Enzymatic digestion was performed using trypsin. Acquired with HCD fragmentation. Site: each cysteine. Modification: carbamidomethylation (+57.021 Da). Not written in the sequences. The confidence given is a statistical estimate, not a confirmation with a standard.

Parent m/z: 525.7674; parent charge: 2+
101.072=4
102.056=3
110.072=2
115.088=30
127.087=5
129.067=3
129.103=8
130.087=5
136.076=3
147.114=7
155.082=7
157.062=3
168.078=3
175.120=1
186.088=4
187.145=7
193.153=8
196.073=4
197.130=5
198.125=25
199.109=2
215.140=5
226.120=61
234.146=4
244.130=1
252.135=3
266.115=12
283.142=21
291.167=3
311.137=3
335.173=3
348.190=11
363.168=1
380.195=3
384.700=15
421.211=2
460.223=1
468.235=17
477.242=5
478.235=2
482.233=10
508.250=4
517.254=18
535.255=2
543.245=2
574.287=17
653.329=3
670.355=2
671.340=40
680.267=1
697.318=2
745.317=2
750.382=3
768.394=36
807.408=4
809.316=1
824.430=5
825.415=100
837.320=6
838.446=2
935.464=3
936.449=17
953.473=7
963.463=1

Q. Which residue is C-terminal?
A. K = lysine.

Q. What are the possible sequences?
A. PQGPPPQ[Deamidated]GGSK (0.99)

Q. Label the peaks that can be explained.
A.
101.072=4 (Imm-Q)
102.056=3 (unassigned)
110.072=2 (unassigned)
115.088=30 (unassigned)
127.087=5 (GP-CO internal)
129.067=3 (unassigned)
129.103=8 (y1-H2O)
130.087=5 (y1-NH3)
136.076=3 (unassigned)
147.114=7 (y1)
155.082=7 (GP internal)
157.062=3 (unassigned)
168.078=3 (unassigned)
175.120=1 (unassigned)
186.088=4 (QG internal)
187.145=7 (unassigned)
193.153=8 (unassigned)
196.073=4 (unassigned)
197.130=5 (unassigned)
198.125=25 (a2)
199.109=2 (unassigned)
215.140=5 (unassigned)
226.120=61 (b2)
234.146=4 (y2)
244.130=1 (unassigned)
252.135=3 (GPP internal)
266.115=12 (b3-NH3)
283.142=21 (b3)
291.167=3 (y3)
311.137=3 (unassigned)
335.173=3 (unassigned)
348.190=11 (y4)
363.168=1 (b4-NH3)
380.195=3 (b4)
384.700=15 (y8++)
421.211=2 (PPPQ[Deamidated] internal)
460.223=1 (b5-NH3)
468.235=17 (y10-H2O++)
477.242=5 (unassigned)
478.235=2 (PPPQ[Deamidated]G internal)
482.233=10 (unassigned)
508.250=4 (unassigned)
517.254=18 (p-NH3++)
535.255=2 (PPPQ[Deamidated]GG internal)
543.245=2 (unassigned)
574.287=17 (y6)
653.329=3 (y7-H2O)
670.355=2 (unassigned)
671.340=40 (y7)
680.267=1 (unassigned)
697.318=2 (unassigned)
745.317=2 (unassigned)
750.382=3 (y8-H2O)
768.394=36 (y8)
807.408=4 (y9-H2O)
809.316=1 (unassigned)
824.430=5 (unassigned)
825.415=100 (y9)
837.320=6 (unassigned)
838.446=2 (unassigned)
935.464=3 (y10-H2O)
936.449=17 (y10-NH3)
953.473=7 (y10)
963.463=1 (unassigned)

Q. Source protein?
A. Basic salivary proline-rich protein 2 (PRB2, P02812), residues 283 to 293.